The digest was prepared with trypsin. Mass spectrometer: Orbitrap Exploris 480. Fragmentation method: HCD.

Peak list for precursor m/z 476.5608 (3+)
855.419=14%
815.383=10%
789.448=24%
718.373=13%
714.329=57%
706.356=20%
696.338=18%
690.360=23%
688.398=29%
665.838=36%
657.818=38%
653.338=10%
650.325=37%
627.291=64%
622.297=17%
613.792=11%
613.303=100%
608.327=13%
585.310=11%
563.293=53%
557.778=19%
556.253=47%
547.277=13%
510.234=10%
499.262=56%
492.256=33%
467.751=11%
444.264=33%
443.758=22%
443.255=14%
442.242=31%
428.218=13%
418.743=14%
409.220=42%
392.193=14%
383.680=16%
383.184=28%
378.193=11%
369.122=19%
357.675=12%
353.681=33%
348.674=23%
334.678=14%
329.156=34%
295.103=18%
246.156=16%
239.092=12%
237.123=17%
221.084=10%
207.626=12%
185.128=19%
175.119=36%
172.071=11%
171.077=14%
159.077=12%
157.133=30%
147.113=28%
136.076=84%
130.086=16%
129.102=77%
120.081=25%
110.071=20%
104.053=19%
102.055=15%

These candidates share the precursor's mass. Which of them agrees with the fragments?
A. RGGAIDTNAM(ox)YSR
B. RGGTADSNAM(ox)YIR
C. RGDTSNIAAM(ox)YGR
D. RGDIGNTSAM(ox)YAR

Answer: D

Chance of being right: 99%
Assigned peaks: 613.303 b6 | 136.076 Y immonium | 627.291 y5 | 714.329 y6 | 499.262 b5 | 563.293 y5-64 | 556.253 y4 | 409.220 y3 | 650.325 y6-64 | 175.119 y1 | 329.156 b3 | 492.256 y4-64 | 442.242 b4 | 348.674 b7-18(2+) | 104.053 M immonium | 696.338 b7-18 | 246.156 y2 | 392.193 y3-17 | 357.675 b7(2+) | 159.077 internal-SA | 585.310 a6 | 172.071 internal-GN | 510.234 b10(2+) | 815.383 y7